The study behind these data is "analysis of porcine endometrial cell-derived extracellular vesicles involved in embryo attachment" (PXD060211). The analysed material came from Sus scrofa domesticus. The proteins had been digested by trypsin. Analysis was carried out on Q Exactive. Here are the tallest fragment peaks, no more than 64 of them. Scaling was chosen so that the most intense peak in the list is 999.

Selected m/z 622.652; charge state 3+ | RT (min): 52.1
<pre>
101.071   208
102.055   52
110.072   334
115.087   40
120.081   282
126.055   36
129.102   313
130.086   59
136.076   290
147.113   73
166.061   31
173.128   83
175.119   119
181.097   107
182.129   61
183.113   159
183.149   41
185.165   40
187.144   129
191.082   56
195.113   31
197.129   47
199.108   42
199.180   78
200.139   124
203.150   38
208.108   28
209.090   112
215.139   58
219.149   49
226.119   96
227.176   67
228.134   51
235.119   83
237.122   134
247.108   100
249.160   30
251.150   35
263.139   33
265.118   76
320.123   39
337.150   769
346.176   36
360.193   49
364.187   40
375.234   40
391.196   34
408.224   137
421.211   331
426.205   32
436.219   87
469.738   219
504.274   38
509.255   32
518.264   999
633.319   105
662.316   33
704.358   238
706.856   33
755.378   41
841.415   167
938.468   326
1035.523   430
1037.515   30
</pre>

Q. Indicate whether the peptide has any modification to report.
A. No modifications to list.

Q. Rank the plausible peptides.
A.
1) EPQVYTLPPHAEELSR (high, 99%)

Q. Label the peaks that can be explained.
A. 101.071 (Imm-Q), 102.055 (a1), 110.072 (Imm-H), 136.076 (Imm-Y), 175.119 (y1), 187.144 (int TL-CO), 195.113 (int PP), 197.129 (int TL-H2O), 199.108 (a2), 200.139 (int QV-CO), 209.090 (b2-H2O), 215.139 (int TL), 226.119 (int PQ), 228.134 (int QV), 235.119 (int PH), 237.122 (int YT-CO), 247.108 (int YT-H2O), 263.139 (int VY), 265.118 (int YT), 337.150 (b3-H2O), 346.176 (int VYT-H2O), 364.187 (int VYT), 375.234 (y3), 391.196 (int QVY), 421.211 (y7++), 436.219 (b4-H2O), 469.738 (y8++), 504.274 (y4), 509.255 (y9-H2O++), 518.264 (y9++), 633.319 (y5), 704.358 (y6), 706.856 (y12++), 841.415 (y7), 938.468 (y8), 1035.523 (y9)

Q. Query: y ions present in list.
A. y1, y3, y4, y5, y6, y7, y8, y9 and y12.